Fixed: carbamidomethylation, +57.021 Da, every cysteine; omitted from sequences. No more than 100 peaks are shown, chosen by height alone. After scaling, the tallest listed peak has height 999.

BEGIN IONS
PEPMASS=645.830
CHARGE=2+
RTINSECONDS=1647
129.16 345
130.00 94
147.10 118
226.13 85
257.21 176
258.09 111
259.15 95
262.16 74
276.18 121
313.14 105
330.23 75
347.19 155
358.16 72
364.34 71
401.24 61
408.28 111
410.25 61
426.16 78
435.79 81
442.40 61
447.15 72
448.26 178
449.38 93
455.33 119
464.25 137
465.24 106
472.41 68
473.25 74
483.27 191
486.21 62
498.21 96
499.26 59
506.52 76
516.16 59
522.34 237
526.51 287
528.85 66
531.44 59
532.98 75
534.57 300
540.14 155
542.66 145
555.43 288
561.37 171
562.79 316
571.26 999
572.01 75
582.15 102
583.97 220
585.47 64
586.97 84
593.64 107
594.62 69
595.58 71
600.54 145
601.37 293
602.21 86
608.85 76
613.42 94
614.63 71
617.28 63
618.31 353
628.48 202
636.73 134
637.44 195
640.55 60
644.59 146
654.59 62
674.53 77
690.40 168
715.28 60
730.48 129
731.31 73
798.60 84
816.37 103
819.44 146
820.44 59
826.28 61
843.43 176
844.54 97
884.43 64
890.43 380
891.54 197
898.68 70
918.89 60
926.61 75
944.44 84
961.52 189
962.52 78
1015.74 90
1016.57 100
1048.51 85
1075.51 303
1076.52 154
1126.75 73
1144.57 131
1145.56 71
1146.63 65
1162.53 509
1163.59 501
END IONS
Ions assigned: 1162.53 y11, 890.43 y8, 129.16 y1-18, 1075.51 y10, 601.37 b6, 891.54 y8 13C, 961.52 y9, 448.26 y4, 843.43 b8, 561.37 y5, 690.40 y6, 347.19 y3, 1076.52 y10 13C, 819.44 y7, 636.73 prec-18(2+), 1144.57 b11, 730.48 b7, 276.18 y2, 455.33 b5-17, 147.10 y1, 313.14 b3-17, 844.54 b8 13C, 602.21 b6 13C, 944.44 b9, 962.52 y9 13C, 926.61 b9-18, 731.31 b7 13C, 401.24 b4, 410.25 y7(2+), 820.44 y7 13C
Putative peptide: KSNAAEEITAEK 0.99
PTMs: none | Elemental formula: C53H91N15O22 | Calculated mass: 1289.6463 Da | Share of listed intensity explained: 35% | Backbone bonds with an ion: 11 of 11

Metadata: Sample from Arabidopsis thaliana. Sample conditions: treatment: CLE45 peptide; material: roots; dose: 20 nM; time: 3 h treatment; extract: anti-GFP immunoprecipitate, gel lane 15-250 kDa. The protease here was trypsin. The mass spectrometer used for acquisition was Orbitrap Fusion. Low-resolution MS/MS; allow 0.5 m/z on fragment masses.